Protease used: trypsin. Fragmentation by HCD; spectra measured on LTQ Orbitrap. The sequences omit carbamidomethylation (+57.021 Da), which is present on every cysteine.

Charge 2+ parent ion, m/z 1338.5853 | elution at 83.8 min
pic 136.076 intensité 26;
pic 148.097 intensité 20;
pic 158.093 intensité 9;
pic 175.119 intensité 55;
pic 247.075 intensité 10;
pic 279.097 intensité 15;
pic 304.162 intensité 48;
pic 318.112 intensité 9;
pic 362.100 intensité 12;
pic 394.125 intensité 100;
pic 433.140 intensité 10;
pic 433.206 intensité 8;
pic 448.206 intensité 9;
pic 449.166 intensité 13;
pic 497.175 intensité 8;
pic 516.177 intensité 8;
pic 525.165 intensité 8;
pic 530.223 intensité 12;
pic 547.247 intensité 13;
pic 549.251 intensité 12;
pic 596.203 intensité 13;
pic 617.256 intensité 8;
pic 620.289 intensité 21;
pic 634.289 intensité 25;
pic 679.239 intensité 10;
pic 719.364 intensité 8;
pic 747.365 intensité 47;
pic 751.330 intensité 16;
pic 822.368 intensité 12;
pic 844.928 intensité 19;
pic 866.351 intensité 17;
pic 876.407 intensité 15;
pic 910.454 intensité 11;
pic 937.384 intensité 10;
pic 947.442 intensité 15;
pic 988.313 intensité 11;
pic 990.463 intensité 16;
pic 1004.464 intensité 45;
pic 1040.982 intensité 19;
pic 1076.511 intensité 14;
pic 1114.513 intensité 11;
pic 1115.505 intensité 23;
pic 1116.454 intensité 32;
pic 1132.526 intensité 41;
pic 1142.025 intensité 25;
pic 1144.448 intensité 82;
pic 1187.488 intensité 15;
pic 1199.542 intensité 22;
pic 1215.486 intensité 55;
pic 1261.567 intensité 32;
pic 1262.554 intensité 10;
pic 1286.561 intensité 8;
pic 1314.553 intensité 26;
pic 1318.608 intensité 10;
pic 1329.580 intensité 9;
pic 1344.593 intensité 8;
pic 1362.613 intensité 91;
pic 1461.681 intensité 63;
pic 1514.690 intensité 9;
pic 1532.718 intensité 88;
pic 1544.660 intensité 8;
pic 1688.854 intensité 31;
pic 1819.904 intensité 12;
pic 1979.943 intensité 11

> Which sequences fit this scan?
1) YDDMATCMK(me2)AVTEQGAELSNEER	90%

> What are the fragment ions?
136.076 [imm Y], 158.093 [y1-NH3], 175.119 [y1], 247.075 [int. DM], 279.097 [b2], 304.162 [y2], 318.112 [int. DMA], 362.100 [int. DDM], 394.125 [b3], 433.140 [int. DDMA], 433.206 [y3], 448.206 [int. CMK(me2)], 525.165 [b4], 530.223 [y4-NH3], 547.247 [y4], 549.251 [int. TCMK(me2)], 596.203 [b5], 617.256 [y5-NH3], 679.239 [b6-H2O], 747.365 [y6], 844.928 [y15²⁺], 876.407 [y7], 910.454 [y16²⁺], 947.442 [y8], 988.313 [b8], 990.463 [y17²⁺], 1004.464 [y9], 1040.982 [y18²⁺], 1076.511 [y19²⁺], 1114.513 [y10-H2O], 1115.505 [y10-NH3], 1116.454 [a9], 1132.526 [y10], 1142.025 [y20²⁺], 1144.448 [b9], 1187.488 [a10], 1199.542 [y21²⁺], 1215.486 [b10], 1261.567 [y11], 1286.561 [a11], 1314.553 [b11], 1329.580 [precursor-H2O²⁺], 1344.593 [y12-H2O], 1362.613 [y12], 1461.681 [y13], 1532.718 [y14], 1688.854 [y15]

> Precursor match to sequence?
Since the calculated m/z is 1338.5829, the error works out to +1.8 ppm.

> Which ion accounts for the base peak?
Ion: b3. m/z: 394.125. Corresponds to the first 3 residues (YDD), charge 1+.

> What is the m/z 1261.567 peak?
Identity of m/z 1261.567: y11 - the last 11 residues (EQGAELSNEER), charge 1+.

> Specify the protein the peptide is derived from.
14-3-3 protein theta (Ywhaq, P68254), residues 19 to 41.